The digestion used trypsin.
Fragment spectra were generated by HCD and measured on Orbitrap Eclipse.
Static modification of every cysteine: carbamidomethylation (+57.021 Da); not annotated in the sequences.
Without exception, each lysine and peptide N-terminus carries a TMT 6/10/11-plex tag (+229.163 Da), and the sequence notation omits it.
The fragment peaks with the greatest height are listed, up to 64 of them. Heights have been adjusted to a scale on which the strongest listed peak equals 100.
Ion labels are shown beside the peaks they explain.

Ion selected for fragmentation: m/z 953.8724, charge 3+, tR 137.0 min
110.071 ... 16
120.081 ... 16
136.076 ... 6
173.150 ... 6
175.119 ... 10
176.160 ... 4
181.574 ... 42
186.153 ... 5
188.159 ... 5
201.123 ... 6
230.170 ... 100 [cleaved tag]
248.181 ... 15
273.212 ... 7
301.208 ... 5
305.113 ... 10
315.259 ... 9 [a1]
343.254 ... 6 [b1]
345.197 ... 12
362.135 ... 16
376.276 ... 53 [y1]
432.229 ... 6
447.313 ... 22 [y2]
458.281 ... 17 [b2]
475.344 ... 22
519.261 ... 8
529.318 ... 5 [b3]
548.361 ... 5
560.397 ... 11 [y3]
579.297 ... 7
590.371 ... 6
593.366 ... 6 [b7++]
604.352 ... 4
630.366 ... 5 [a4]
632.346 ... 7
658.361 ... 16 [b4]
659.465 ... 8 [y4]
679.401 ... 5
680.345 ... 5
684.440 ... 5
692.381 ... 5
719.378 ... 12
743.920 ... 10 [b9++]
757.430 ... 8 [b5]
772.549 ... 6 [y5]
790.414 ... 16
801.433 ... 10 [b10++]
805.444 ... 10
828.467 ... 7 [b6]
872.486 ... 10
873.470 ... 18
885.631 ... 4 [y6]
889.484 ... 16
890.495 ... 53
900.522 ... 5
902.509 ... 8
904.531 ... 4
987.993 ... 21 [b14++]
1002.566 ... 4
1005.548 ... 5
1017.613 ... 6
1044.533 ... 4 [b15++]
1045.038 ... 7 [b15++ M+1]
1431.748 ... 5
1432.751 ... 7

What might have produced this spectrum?
LDAEVAKWDDSGNDIIVLAK
Estimated confidence: firm
Another precursor seems to contribute: DSSLSAVLNSIDVK (2+, m/z 953.55): 432.229 b2; 475.344 y2; 519.261 b3; 590.371 y3; 632.346 b4; 719.378 b5; 790.414 b6; 889.484 b7; 904.531 y6; 1002.566 b8; 1017.613 y7; 1431.748 b12